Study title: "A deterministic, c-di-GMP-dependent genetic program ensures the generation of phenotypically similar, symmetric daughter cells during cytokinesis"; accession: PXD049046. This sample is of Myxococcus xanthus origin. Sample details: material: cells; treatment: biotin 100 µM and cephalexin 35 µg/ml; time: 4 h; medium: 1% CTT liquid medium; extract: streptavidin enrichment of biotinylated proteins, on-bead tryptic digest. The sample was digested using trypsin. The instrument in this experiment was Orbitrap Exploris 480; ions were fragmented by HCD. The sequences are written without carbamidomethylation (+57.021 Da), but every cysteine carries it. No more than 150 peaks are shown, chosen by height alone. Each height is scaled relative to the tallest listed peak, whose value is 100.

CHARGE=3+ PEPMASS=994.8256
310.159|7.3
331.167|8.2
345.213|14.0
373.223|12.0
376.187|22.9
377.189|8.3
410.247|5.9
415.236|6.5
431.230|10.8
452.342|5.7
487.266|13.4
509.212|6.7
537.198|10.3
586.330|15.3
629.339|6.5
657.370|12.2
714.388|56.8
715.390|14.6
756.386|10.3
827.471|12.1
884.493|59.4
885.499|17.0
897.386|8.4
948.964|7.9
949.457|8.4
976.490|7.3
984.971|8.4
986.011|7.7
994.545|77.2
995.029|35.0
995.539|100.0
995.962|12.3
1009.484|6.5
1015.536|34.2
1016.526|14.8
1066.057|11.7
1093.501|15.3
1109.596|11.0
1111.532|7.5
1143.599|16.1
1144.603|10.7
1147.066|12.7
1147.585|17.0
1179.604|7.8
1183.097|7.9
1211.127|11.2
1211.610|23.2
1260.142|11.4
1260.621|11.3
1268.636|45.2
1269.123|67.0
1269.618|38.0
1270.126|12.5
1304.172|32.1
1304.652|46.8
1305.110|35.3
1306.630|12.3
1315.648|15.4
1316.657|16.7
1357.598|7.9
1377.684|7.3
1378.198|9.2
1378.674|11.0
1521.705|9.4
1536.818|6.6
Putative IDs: no reliable match